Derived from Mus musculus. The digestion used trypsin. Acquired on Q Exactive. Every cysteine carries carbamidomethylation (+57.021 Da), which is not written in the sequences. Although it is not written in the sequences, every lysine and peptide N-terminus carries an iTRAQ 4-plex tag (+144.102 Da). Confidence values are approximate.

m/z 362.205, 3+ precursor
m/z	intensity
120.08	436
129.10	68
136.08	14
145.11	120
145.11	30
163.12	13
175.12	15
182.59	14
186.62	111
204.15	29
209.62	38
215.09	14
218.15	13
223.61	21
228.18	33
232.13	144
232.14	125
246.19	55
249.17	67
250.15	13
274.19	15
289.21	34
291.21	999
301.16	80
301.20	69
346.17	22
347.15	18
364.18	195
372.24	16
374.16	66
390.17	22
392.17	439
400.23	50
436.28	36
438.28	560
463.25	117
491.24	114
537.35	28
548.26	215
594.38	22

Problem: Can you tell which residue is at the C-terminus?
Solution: K, that is, lysine.

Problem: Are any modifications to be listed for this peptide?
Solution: No.

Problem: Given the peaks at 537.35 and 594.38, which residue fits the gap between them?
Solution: A gap of 57.03 fits glycine (G), residue mass 57.02.

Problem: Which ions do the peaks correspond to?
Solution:
291.21 y1 +K
438.28 y2 +F
537.35 y3 +V
594.38 y4 +G
232.14 b1 +S
392.17 b2 +C
491.24 b3 +V
548.26 b4 +G
274.19 y1-NH3
374.16 b2-H2O
204.15 a1
364.18 a2
463.25 a3
120.08 immonium F
145.11 cleaved tag

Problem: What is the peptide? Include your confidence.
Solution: SCVGVFK
Confidence: confident

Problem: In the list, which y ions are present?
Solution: y1, y2, y3 and y4.

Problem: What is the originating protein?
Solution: Endoplasmic reticulum chaperone BiP (Hspa5, P20029), residues 41 to 47.

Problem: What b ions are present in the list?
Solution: b1, b2, b3 and b4.